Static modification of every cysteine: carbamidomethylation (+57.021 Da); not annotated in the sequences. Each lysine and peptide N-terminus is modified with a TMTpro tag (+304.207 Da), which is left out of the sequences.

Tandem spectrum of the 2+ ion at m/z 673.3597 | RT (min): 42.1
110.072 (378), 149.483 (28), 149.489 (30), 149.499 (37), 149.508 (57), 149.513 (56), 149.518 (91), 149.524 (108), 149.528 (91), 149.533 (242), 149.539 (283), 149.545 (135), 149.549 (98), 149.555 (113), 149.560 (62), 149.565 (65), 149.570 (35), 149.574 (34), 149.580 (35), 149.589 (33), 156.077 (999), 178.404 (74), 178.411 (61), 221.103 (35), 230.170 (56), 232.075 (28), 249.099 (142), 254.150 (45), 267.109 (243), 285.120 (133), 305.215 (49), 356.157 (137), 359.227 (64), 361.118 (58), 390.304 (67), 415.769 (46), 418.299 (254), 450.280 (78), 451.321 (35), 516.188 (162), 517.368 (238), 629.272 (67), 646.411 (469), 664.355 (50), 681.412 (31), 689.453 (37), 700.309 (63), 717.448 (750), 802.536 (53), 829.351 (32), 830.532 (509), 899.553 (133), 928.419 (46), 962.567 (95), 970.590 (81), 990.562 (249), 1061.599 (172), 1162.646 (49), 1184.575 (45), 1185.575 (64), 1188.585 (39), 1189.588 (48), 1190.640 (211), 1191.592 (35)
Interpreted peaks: y1 156.077 | b4 717.448 | b5 830.532 | b3 646.411 | imm(H) 110.072 | b1 418.299 | b6 990.562 | y2-H2O 267.109 | b2 517.368 | b8 1190.640 | b7 1061.599 | y4 516.188 | y3 356.157 | y2 285.120 | a6 962.567 | y5 629.272 | a1 390.304 | y6 700.309 | internal CAE 361.118 | a5 802.536 | precursor-H2O²⁺ 664.355 | intact tag 305.215 | a8 1162.646 | y8 928.419 | a4 689.453 | y7 829.351 | internal CA 232.075
Proposed peptide: LVEALCAEH 99%
PTMs: only the fixed ones
Calculated monoisotopic mass: 1344.7032 Da
Error: +1.2 ppm
Cleavages seen: 8 of 8
Protein match: Small ribosomal subunit protein eS12 (RPS12, P25398)
Protein positions: 64-72
Precursor neutral mass: 1344.705 Da
Cleavage: one end was not made by the enzyme

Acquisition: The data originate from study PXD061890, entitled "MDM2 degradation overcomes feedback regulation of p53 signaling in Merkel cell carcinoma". The origin of the sample is Homo sapiens. Cleavage enzyme: trypsin. MS instrument: Orbitrap Fusion Lumos | fragmentation: HCD.